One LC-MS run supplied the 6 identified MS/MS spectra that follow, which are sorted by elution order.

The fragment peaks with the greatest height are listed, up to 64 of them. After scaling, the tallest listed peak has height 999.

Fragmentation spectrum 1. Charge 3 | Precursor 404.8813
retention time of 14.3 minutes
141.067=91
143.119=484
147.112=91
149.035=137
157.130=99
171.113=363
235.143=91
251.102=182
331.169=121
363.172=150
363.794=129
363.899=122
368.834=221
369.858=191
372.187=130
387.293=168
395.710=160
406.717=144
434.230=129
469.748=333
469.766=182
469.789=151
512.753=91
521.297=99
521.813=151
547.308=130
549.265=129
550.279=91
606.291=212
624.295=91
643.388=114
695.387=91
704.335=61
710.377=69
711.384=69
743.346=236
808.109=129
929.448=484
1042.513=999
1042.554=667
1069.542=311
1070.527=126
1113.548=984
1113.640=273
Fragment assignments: 143.119 = a2, 171.113 = b2, 363.172 = y6-H2O 2+, 512.753 = y9-H2O 2+, 606.291 = y5, 743.346 = y6, 929.448 = y8, 1042.513 = y9, 1113.548 = y10
Candidate sequences:
- VAISVHTNSER, probability 90%

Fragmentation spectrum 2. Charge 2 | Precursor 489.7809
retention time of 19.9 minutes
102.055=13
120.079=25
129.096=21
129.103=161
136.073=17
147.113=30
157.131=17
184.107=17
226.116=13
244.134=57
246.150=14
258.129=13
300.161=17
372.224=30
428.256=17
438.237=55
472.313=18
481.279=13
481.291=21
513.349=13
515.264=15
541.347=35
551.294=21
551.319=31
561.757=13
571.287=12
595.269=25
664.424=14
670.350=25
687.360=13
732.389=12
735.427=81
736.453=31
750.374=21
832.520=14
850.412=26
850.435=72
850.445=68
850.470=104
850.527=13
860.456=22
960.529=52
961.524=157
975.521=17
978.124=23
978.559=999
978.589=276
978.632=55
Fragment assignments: 120.079 = F immonium, 129.103 = y1-H2O, 147.113 = y1, 226.116 = b2-H2O, 428.256 = b4, 438.237 = y4, 481.279 = p-NH3 2+, 551.319 = y5, 735.427 = y7, 850.470 = y8, 978.559 = p
Candidate sequences:
- KDALIGSFK, probability 90%

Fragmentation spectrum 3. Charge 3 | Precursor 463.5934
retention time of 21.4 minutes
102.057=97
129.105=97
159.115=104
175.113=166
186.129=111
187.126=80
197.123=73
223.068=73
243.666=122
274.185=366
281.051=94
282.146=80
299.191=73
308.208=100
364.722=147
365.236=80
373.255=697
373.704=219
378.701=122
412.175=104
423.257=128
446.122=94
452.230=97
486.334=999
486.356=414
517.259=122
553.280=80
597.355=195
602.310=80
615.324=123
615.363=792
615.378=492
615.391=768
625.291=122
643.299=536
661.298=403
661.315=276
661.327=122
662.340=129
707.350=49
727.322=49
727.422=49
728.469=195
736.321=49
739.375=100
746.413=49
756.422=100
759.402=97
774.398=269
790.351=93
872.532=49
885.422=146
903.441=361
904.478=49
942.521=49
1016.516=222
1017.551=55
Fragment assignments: 274.185 = y2, 299.191 = y5-H2O 2+, 373.255 = y3, 378.701 = b8-H2O 2+, 452.230 = b9 2+, 486.334 = y4, 517.259 = b5, 615.378 = y5, 643.299 = b7-H2O, 661.315 = b7, 728.469 = y6, 774.398 = b8, 872.532 = y8, 885.422 = b9-H2O, 903.441 = b9, 1016.516 = b10
Candidate sequences:
- GKETTGSIELVVR, probability 99%

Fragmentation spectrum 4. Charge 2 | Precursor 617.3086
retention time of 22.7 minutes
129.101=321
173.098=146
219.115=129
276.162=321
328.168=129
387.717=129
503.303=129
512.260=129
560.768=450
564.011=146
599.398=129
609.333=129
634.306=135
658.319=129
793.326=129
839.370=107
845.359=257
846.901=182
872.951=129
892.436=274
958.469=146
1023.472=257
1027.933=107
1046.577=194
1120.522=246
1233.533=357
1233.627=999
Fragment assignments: 276.162 = y2, 328.168 = int(PMV), 560.768 = y10 2+, 892.436 = y8, 958.469 = b9, 1023.472 = y9, 1120.522 = y10
Candidate sequences:
- IPMVDSVTDTR, probability 90%

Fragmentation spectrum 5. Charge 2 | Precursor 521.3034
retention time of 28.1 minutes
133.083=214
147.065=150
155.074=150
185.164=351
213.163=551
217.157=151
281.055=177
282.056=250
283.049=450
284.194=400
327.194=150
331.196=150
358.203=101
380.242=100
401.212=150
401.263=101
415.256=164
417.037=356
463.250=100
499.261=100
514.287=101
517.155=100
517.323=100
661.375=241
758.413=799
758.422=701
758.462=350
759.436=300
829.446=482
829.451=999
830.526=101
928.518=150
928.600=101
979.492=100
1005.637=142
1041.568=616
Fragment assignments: 185.164 = a2, 213.163 = b2, 284.194 = b3, 401.212 = y3, 514.287 = y4, 661.375 = y5, 758.422 = y6, 829.451 = y7, 928.518 = y8
Candidate sequences:
- IVAPFLPER, probability 98%

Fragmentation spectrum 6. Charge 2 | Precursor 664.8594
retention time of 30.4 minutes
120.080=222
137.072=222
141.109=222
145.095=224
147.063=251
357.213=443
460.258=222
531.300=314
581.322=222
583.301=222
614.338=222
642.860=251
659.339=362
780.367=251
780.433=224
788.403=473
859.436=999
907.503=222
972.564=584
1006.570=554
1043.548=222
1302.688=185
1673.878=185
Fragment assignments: 145.095 = a2, 357.213 = b4, 460.258 = y3, 531.300 = y4, 614.338 = y11 2+, 780.433 = b8-H2O, 788.403 = y6, 859.436 = y7, 1043.548 = y9
Candidate sequences:
- TALAIAEQAVWR, probability 90%

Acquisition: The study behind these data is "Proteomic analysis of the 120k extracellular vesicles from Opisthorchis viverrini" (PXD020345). Sample organism: Opisthorchis viverrini. Conditions of this sample: material: 120k extracellular vesicles from adult worm excretory/secretory products; medium: RPMI 1640 with 1% glucose; fraction: gel slice 1. The protein sample was treated with trypsin for digestion. Acquisition was done on TripleTOF 6600.